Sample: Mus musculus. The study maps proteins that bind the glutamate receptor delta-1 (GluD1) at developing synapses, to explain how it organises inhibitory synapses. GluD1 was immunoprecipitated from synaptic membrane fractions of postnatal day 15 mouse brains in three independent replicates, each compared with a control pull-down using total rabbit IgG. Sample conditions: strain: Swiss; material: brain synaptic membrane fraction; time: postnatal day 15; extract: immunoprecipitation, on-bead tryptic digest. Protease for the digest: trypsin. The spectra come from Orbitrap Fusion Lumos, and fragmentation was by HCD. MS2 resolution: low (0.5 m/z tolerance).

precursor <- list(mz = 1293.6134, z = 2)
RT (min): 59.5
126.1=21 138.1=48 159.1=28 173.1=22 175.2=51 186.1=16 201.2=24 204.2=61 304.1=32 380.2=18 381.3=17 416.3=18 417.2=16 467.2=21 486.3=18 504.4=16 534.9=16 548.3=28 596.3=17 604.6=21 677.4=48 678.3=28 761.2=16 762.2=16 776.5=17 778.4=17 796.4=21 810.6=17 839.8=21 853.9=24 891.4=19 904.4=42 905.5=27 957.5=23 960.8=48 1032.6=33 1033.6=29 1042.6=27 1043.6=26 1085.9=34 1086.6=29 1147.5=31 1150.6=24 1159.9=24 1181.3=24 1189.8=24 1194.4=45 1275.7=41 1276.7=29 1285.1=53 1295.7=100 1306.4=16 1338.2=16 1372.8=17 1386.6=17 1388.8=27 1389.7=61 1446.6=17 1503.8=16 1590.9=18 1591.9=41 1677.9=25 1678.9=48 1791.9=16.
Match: SLSESYELSSDLQDKQVEMLER [high, 99%]
Molecular formula: C108H176N28O43S
Monoisotopic mass: 2585.2167 Da
Precursor mass error: -1.7 ppm
Matched intensity: 42%
Bonds covered: 17 of 21
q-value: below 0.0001
Protein match: IQ motif and SEC7 domain-containing protein 1 (Iqsec1, Q8R0S2)
Residues: 104-125
Species: Mus musculus
Observed mass: 2585.212 Da
Annotated peaks: 173.1 = a2, 175.2 = y1, 201.2 = b2, 304.1 = y2, 417.2 = b4 or y3, 486.3 = b5-H2O, 504.4 = b5, 548.3 = y4, 677.4 = y5, 678.3 = y5 iso1, 776.5 = y6, 778.4 = b7-H2O, 796.4 = b7, 839.8 = y14 2+, 891.4 = b8-H2O, 904.4 = y7, 905.5 = y7 iso1, 960.8 = y16 2+, 1032.6 = y8, 1085.9 = y18 2+ or b19 2+, 1147.5 = y9, 1275.7 = y10, 1276.7 = y10 iso1, 1388.8 = y11, 1503.8 = y12, 1590.9 = y13, 1677.9 = y14